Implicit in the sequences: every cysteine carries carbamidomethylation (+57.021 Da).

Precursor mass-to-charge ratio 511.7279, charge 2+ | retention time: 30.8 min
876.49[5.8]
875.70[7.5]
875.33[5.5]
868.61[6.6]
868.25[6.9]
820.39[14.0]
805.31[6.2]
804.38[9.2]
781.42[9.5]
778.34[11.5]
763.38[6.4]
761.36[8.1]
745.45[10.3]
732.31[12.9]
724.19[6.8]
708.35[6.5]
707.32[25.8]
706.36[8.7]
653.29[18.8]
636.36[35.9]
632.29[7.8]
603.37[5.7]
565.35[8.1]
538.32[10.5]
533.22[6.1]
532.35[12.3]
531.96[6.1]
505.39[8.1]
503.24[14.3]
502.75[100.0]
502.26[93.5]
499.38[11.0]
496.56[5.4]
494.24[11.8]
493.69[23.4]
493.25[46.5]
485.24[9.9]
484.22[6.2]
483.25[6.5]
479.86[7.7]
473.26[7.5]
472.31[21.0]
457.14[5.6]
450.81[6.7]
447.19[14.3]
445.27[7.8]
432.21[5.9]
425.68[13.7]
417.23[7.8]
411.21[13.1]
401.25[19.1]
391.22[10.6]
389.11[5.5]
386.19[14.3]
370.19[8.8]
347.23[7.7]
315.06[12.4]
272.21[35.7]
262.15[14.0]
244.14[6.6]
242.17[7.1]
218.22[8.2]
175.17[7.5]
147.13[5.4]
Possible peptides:
1. GPSGADFESR | high, 99%
Chemical formula: C42H63N13O17; Precursor error: -5.1 ppm; Intensity explained: 36%; Bonds covered: 9 of 9; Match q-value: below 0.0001; Measured neutral mass: 1021.441 Da; Order not fixed by the main ion series: none
Fragment annotation: 175.17 [y(1)]; 242.17 [b(3)]; 244.14 [y(2)-H2O]; 262.15 [y(2)]; 370.19 [b(5)]; 391.22 [y(3)]; 483.25 [y(9) 2+]; 485.24 [b(6)]; 502.75 [precursor-H2O 2+]; 538.32 [y(4)]; 632.29 [b(7)]; 636.36 [y(5)-NH3]; 653.29 [y(5)]; 706.36 [y(6)-H2O]; 707.32 [y(6)-NH3]; 708.35 [y(6)-NH3 13C]; 724.19 [y(6)]; 761.36 [b(8)]; 763.38 [y(7)-H2O]; 781.42 [y(7)]; 868.25 [y(8)]

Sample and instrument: Sample source (organism): Prymnesium parvum. Conditions of this sample: strain: 12B1; material: lyophilized cell pellet; extract: tryptic peptides (urea/SDS lysate). Enzyme: trypsin. The fragmentation method was CID, and the measurements were made on Orbitrap Fusion. Fragment m/z values are accurate only to about 0.5.